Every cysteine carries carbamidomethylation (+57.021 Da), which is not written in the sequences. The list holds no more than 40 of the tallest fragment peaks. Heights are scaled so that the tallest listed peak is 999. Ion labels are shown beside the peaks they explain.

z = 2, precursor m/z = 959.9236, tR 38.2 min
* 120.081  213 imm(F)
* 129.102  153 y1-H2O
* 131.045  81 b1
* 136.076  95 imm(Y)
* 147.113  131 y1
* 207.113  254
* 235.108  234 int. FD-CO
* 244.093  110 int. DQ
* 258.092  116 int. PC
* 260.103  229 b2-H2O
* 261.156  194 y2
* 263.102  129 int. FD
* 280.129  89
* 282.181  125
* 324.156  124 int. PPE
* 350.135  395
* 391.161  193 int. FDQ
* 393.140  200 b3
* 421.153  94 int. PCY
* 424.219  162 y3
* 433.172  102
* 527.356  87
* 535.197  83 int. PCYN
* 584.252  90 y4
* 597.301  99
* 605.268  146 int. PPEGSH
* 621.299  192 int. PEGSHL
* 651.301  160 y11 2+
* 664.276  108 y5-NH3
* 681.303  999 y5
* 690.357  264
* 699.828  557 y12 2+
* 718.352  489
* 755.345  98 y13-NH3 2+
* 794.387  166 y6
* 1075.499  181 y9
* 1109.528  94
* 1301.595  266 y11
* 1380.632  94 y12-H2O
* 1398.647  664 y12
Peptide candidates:
1) [Carbamyl]-SFDQPPEGSHLPCYNK [99%]
Elemental formula: C83H119N23O28S; Precursor error: +0.6 ppm; Backbone bonds with an ion: 11 of 15; Source protein: CapZ-interacting protein (RCSD1, Q6JBY9); Taxon: Homo sapiens; Measured neutral mass: 1917.833 Da

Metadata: The sample was taken from Homo sapiens. Conditions of this sample: clinical group: histologically normal; time: adult; material: natural killer cells; extract: basic reversed-phase peptide fractionation; method: basic reversed-phase fractionation, LTQ Orbitrap Elite; fraction: 23. Fragmented using HCD.